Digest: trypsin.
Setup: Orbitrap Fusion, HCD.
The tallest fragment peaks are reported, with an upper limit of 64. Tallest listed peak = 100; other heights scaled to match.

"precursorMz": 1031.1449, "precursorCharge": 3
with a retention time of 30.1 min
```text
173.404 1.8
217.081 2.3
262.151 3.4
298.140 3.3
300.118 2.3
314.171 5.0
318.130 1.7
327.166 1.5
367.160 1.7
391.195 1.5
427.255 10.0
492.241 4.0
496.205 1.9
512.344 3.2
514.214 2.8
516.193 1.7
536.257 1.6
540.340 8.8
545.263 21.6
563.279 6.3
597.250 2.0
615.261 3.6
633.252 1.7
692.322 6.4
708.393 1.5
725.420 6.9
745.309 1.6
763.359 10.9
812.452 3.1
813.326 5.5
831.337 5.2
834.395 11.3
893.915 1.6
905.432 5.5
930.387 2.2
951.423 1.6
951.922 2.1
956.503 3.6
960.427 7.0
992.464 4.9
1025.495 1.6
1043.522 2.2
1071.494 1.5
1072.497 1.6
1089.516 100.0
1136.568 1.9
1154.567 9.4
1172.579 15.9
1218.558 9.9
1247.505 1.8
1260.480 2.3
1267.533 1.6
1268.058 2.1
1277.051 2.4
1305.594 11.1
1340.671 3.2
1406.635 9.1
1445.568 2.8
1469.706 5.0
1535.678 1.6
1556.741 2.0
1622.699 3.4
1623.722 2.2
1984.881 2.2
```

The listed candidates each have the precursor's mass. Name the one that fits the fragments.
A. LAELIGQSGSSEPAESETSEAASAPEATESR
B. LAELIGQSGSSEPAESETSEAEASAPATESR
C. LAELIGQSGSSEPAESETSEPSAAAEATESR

C. b and y ions that find a matching peak: 24 for A, 23 for B and 26 for C.

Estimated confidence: 0.99
Interpreted peaks:
ion	m/z
internal SE	217.081
y2	262.151
internal EPA	298.140
internal SET-H2O	300.118
b3	314.171
internal SET	318.130
internal PSAA	327.166
y3	391.195
b4	427.255
y4	492.241
a5	512.344
internal PAESE	514.214
y11-H2O^2	536.257
b5	540.340
y11^2	545.263
y5	563.279
internal PAESET	615.261
y6	692.322
b7-NH3	708.393
b7	725.420
y7	763.359
b8	812.452
y8	834.395
y9	905.432
y19-H2O^2	951.423
y19-NH3^2	951.922
b10	956.503
y19^2	960.427
y10	992.464
y11-NH3	1072.497
y11	1089.516
b12-H2O	1154.567
b12	1172.579
y12	1218.558
y26-H2O^2	1267.533
y13	1305.594
b14	1340.671
y14	1406.635
b15	1469.706
y15	1535.678
b16	1556.741
b20-H2O	1984.881